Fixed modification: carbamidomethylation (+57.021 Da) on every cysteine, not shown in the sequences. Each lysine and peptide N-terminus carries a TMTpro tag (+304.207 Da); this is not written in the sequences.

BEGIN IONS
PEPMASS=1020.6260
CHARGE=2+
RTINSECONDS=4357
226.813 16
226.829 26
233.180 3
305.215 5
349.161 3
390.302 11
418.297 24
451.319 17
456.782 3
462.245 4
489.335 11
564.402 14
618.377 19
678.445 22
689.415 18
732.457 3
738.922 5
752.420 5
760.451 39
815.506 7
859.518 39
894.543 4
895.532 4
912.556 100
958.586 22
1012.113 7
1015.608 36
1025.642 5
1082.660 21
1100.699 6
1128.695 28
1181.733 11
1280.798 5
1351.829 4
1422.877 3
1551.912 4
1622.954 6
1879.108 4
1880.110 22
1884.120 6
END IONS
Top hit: IAEAAVVGIPHNIK
Estimated confidence: 0.99
Monoisotopic mass: 2039.2388 Da; Error: -0.7 ppm; Intensity explained: 85%; Bonds covered: 13 of 13; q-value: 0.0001
Interpreted peaks: 305.215 [intact tag] | 349.161 [PHN internal] | 390.302 [a1] | 418.297 [b1] | 451.319 [y1] | 462.245 [IPHN internal] | 489.335 [b2] | 564.402 [y2] | 618.377 [b3] | 678.445 [y3] | 689.415 [b4] | 732.457 [a5] | 738.922 [b12²⁺] | 760.451 [b5] | 815.506 [y4] | 859.518 [b6] | 895.532 [y5-NH3] | 912.556 [y5] | 958.586 [b7] | 1012.113 [p-NH3²⁺] | 1015.608 [b8] | 1025.642 [y6] | 1082.660 [y7] | 1100.699 [a9] | 1128.695 [b9] | 1181.733 [y8] | 1280.798 [y9] | 1351.829 [y10] | 1422.877 [y11] | 1551.912 [y12] | 1622.954 [y13]

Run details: Peptides were produced with trypsin as the protease. Instrument of acquisition: Orbitrap Fusion Lumos.